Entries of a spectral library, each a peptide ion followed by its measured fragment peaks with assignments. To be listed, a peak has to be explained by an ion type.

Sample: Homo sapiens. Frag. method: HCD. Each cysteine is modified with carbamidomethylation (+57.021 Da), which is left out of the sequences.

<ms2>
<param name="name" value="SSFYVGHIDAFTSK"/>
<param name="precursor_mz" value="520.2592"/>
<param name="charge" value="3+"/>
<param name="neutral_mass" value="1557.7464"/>
<mass>110.072 120.082 129.103 130.087 136.076 147.077 147.114 157.061 167.094 175.072 195.088 207.114 216.136 234.146 235.109 283.145 294.157 304.131 308.171 311.140 335.195 407.242 423.200 457.222 459.740 479.240 488.250 537.785 553.302 619.318 619.818 668.328 692.850 693.353 736.367 781.416 918.471 975.494 1074.570</mass>
<I>133 1000 113 75 402 413 155 31 44 284 164 171 43 206 105 459 122 167 35 227 139 38 42 71 414 30 625 634 168 460 510 344 303 382 77 364 39 384 120</I>
<assignment>"H immonium" "F immonium" "y1-18" "y1-17" "Y immonium" "a2" "y1" "b2-18" "internal-GH-28" "b2" "internal-GH" "internal-SF-28" "y2-18" "y2" "internal-SF" "internal-FY-28" "internal-VGH" "b3-18" "internal-GHI" "internal-FY" "y3" "internal-VGHI" "internal-GHID" "internal-YVGH" "y8^2+" "y9-18^2+" "y9^2+" "y10^2+" "y5" "y11^2+" "y11^2+ M+1" "y6" "y12^2+" "y12^2+ M+1" "y13^2+" "y7" "y8" "y9" "y10"</assignment>
</ms2>
Reliability: 0.99